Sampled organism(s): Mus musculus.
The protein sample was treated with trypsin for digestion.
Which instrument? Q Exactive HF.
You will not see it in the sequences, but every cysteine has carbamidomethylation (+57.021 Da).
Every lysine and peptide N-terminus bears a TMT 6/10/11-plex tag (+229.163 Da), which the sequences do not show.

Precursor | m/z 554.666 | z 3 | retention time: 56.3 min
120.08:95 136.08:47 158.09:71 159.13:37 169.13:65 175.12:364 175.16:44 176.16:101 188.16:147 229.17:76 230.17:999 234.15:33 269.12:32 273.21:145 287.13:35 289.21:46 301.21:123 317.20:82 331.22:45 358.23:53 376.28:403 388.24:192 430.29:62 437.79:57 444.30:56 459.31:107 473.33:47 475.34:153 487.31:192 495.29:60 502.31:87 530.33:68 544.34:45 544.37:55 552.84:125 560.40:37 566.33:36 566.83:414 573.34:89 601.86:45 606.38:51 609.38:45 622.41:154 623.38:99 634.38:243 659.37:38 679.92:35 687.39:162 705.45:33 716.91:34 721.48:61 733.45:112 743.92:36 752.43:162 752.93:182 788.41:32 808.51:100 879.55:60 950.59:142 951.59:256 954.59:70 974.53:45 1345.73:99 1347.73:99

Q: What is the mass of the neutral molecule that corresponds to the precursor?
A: 1660.976 Da, the result of (m/z minus 1.00728) times 3.

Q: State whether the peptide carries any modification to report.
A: No reportable modification.

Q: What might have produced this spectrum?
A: SISKEEILER
Reliability: very strong
Other candidates: n/a

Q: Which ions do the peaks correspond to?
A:
mz,ion
158.09,y1-NH3
175.12,y1
230.17,whole tag
287.13,y2-NH3
289.21,a1
317.20,b1
430.29,b2
437.79,b4^2+
502.31,b5^2+
530.33,y4
566.83,b6^2+
573.34,y7^2+
623.38,b7^2+
659.37,y5
679.92,b8^2+
788.41,y6

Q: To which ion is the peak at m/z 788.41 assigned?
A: Ion: y6. m/z: 788.41. Corresponds to the last 6 residues (EEILER), charge 1+.

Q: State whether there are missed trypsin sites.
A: Missed cleavages: 1; C-terminal to K4.

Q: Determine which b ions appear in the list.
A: b1, b2, b4, b5, b6, b7 and b8.

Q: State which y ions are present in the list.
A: y1, y4, y5, y6 and y7.